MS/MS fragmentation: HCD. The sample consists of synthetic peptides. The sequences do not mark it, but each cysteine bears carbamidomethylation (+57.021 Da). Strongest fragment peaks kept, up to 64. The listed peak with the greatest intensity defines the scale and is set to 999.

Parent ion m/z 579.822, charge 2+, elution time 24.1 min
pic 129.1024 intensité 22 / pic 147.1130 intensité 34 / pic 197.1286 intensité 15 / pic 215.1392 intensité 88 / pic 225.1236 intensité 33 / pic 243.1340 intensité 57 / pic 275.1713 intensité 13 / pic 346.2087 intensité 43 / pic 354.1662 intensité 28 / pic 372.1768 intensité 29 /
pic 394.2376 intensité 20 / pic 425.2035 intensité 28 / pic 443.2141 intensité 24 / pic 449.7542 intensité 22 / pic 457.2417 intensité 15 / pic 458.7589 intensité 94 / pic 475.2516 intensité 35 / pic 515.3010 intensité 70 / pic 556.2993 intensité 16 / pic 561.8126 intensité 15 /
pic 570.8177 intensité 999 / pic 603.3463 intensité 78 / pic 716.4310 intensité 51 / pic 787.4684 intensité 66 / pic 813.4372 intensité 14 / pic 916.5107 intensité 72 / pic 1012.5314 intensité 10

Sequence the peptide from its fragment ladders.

Precursor m/z 579.822 at 2+ works out to 1157.629 Da neutral mass.

y ladder from the C-terminus, baseline water + proton = 19.018:
y1 147.1130: +128.0952 = K
y 275.1713: +128.0583 = a gap (could be Q, or A + G, in either order)
y 346.2087: +71.0374 = A
y 475.2516: +129.0429 = E
y 603.3463: +128.0947 = K
y 716.4310: +113.0847 = L/I
y 787.4684: +71.0374 = A
y 916.5107: +129.0423 = E
End of the y ladder to MH+: 242.13 = a gap (could be E + L/I, or K + N, in either order)

b-ion series, N-terminus onward, starting at 1.007 (a proton):
b2 243.1340: +242.1267 = a gap (could be E + L/I, or K + N, in either order)
b3 372.1768: +129.0428 = E
b4 443.2141: +71.0373 = A
b5 556.2993: +113.0852 = L/I
b7 813.4372: +257.1379 = a gap (could be E + K, or R + T, in either order)
b 1012.5314: +199.0942 = a gap (could be A + Q, in either order)
What is left from the last b ion to MH+ less water: 128.09 = K

Partial sequence: {242.1267}EALKEA{128.0583}K. Any L could be I.

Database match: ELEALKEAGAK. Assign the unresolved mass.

242.1267 Da is EL, whose residues add up to 242.127.
128.0583 Da is GA, whose residues add up to 128.059.
Whole peptide: calculated 1157.629 Da, measured 1157.629.

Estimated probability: 99%
Explained peaks:
mz,ion
129.1024,y1-H2O
147.1130,y1
215.1392,a2
225.1236,b2-H2O
243.1340,b2
275.1713,y3
346.2087,y4
354.1662,b3-H2O
372.1768,b3
394.2376,y8++
425.2035,b4-H2O
443.2141,b4
449.7542,y9-H2O++
457.2417,y5-H2O
458.7589,y9++
475.2516,y5
515.3010,y10++
556.2993,b5
570.8177,precursor-H2O++
603.3463,y6
716.4310,y7
787.4684,y8
813.4372,b7
916.5107,y9
1012.5314,b10